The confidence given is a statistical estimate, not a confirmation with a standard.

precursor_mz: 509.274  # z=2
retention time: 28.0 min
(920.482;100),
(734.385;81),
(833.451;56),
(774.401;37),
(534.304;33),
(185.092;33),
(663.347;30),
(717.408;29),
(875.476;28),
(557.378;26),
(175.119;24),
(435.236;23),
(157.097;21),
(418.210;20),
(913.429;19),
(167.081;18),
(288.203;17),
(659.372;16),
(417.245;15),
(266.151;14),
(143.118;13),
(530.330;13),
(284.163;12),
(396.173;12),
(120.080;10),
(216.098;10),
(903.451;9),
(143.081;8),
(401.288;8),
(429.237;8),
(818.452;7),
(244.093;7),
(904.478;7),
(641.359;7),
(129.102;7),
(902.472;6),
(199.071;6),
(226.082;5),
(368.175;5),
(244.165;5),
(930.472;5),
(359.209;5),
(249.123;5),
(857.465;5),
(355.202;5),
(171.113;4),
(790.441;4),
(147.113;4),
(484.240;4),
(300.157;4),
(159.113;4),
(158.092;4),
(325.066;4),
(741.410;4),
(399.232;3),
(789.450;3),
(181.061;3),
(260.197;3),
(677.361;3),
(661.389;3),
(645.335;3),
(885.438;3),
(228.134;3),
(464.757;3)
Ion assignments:
y1: 175.12
y3: 435.24
y4: 534.30
y5: 663.35
y6: 734.39
y7: 833.45
y8: 920.48
b2: 185.09
b3: 284.16
b4: 355.20
b5: 484.24
y1-NH3: 158.09
y3-NH3: 418.21
y5-H2O: 645.34
y8-H2O: 902.47
y8-NH3: 903.45
b2-H2O: 167.08
b3-H2O: 266.15
a2: 157.10
internal VA-CO: 143.12
internal VA: 171.11
internal VAE: 300.16
First choice: PSVAEVPYR
Confidence in the match: 99%
Modifications: none
Theoretical neutral mass: 1016.5291 Da
Bonds covered: 7 of 8
From protein: Septin-9 (Septin9, Q80UG5)
Residues: 227-235

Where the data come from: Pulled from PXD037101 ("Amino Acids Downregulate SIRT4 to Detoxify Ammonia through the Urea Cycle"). Source species: Mus musculus. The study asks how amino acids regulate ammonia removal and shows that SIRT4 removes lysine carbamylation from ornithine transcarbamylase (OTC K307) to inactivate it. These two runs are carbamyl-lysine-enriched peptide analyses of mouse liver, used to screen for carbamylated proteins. Sample conditions: material: liver; extract: carbamyl-lysine peptide immunoenrichment. The enzyme used for digestion was trypsin. Data were collected with HCD fragmentation on Orbitrap Fusion Lumos.